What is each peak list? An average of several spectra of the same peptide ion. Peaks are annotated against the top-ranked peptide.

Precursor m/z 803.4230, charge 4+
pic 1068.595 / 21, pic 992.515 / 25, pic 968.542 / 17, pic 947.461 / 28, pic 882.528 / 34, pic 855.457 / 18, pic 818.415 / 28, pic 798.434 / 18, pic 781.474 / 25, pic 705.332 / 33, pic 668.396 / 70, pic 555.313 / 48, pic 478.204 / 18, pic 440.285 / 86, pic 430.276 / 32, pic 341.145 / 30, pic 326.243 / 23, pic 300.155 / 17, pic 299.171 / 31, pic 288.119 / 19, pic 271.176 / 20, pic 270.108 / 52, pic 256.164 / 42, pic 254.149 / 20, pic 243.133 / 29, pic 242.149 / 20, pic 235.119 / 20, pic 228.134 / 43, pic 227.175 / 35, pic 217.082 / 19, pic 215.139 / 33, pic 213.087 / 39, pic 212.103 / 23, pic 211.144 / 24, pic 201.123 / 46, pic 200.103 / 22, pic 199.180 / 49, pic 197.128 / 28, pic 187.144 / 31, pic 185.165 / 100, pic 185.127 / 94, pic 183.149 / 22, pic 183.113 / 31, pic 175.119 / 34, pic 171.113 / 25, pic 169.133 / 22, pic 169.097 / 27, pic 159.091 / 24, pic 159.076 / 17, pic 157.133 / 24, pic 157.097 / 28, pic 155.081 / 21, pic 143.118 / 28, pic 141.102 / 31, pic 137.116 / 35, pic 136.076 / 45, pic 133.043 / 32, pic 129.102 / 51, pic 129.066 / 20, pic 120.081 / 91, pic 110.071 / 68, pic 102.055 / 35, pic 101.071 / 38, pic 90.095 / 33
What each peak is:
  185.127 y1 +R(+10.01)
  440.285 y4 +AAL
  555.313 y5 +D
  668.396 y6 +L
  781.474 y7 +I
  882.528 y8 +T
  1068.595 y10 +GE
  326.243 b3 +IVI
  185.165 a2
  228.134 internal GAV
  256.164 internal AAL
  270.108 internal PDG
  288.119 internal GET
  300.155 internal LDA
  341.145 internal PDGA
  478.204 internal PHQD
  101.071 immonium Q
  102.055 immonium E
  110.071 immonium H
  133.043 immonium C(cam)
Best hit: IVILPHQDLC(+57.02)PDGAVLEANSGETILDAALR(+10.01)
Certainty: high, 90%
Lower-ranked matches: none close
Molecular formula: C133[13C]6H230N34[15N]4O46S; Monoisotopic mass: 3209.6630 Da; Share of listed intensity explained: 41%; Bonds covered: 8 of 29; Source protein: 2Fe-2S ferredoxin (fdx, P0A9R4); Location: 4-33; Protein's organism: Escherichia coli; Residues whose order the peaks leave open: I1-I3, L4-S20, G21-E22, A27-L29

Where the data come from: Biological source: Escherichia coli. Fragmentation by HCD.